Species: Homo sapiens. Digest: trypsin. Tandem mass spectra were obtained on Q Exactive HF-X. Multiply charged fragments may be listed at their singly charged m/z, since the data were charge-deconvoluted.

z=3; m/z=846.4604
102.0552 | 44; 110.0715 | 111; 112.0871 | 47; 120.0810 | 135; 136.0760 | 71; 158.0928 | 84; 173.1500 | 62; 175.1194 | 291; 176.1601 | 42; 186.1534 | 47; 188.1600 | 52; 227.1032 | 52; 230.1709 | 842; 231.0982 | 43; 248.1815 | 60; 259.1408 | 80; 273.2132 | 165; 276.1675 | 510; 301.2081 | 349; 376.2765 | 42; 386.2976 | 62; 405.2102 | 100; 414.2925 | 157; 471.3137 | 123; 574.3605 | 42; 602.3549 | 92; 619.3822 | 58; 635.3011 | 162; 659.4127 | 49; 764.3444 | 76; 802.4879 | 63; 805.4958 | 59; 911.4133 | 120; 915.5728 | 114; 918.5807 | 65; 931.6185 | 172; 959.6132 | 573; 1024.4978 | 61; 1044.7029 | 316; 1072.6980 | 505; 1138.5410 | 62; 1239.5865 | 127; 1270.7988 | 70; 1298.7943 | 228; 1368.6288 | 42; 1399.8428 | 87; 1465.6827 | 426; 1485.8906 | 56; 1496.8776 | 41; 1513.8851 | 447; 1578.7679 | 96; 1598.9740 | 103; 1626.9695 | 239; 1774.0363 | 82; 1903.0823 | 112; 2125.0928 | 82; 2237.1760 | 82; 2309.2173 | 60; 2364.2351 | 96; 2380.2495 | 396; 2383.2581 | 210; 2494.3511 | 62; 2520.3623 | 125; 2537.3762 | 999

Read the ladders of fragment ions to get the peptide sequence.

A precursor at m/z 846.4604 with charge 3+ means a neutral mass of 2536.359 Da.

y-ion series, C-terminus onward, starting at 19.018 (water plus a proton):
y1 175.1194: +156.1016 = R
y2 276.1675: +101.0481 = T
y3 405.2102: +129.0427 = E
y5 635.3011: +230.0909 = possibly E + T, or M + V (order not shown)
y6 764.3444: +129.0433 = E
y7 911.4133: +147.0689 = F
y8 1024.4978: +113.0845 = L/I
y9 1138.5410: +114.0432 = N
y10 1239.5865: +101.0455 = T
y11 1368.6288: +129.0423 = E
y12 1465.6827: +97.0539 = P
y13 1578.7679: +113.0852 = L/I
y(n) 2237.1760: +658.4081 = residues left unassigned
From: last y ion; to: whole peptide (MH+); difference: 300.19 = A with the terminal +229.16

b ions in order from the N-terminus, measured from a proton (1.007):
b1 301.2081: +300.2008 = A with the terminal +229.16
b2 414.2925: +113.0844 = L/I
b3 471.3137: +57.0212 = G
b4 602.3549: +131.0412 = M
b5 959.6132: +357.2583 = K(+229.16)
b6 1072.6980: +113.0848 = L/I
b8 1298.7943: +226.0963 = possibly E + P (order not shown)
b9 1399.8428: +101.0485 = T
b10 1513.8851: +114.0423 = N
b11 1626.9695: +113.0844 = L/I
b12 1774.0363: +147.0668 = F
b13 1903.0823: +129.0460 = E

Result: [+229.1629]-ALGMK[+229.1629]LPETNLFE[gap 230.0909]ETR, incomplete where a mass is shown. Read L as L or I.

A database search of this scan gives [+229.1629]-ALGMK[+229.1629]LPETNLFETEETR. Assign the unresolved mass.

230.0909 = TE (calculated 230.090)
Its calculated mass is 2536.361 Da, and the precursor gives 2536.359.

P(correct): 99%
Fragment matches:
  102.0552 E immonium
  112.0871 R-NH3 immonium
  120.0810 F immonium
  158.0928 y(1)-NH3
  175.1194 y(1)
  227.1032 int PE
  230.1709 whole tag
  231.0982 int ET
  259.1408 y(2)-NH3
  273.2132 a(1)
  276.1675 y(2)
  301.2081 b(1)
  386.2976 a(2)
  405.2102 y(3)
  414.2925 b(2)
  471.3137 b(3)
  574.3605 a(4)
  602.3549 b(4)
  635.3011 y(5)
  659.4127 int LGMK[+229.1629]
  764.3444 y(6)
  911.4133 y(7)
  931.6185 a(5)
  959.6132 b(5)
  1024.4978 y(8)
  1044.7029 a(6)
  1072.6980 b(6)
  1138.5410 y(9)
  1239.5865 y(10)
  1270.7988 a(8)
  1298.7943 b(8)
  1368.6288 y(11)
  1399.8428 b(9)
  1465.6827 y(12)
  1485.8906 a(10)
  1513.8851 b(10)
  1578.7679 y(13)
  1598.9740 a(11)
  1626.9695 b(11)
  1774.0363 b(12)
  1903.0823 b(13)
  2237.1760 y(17)
  2537.3762 p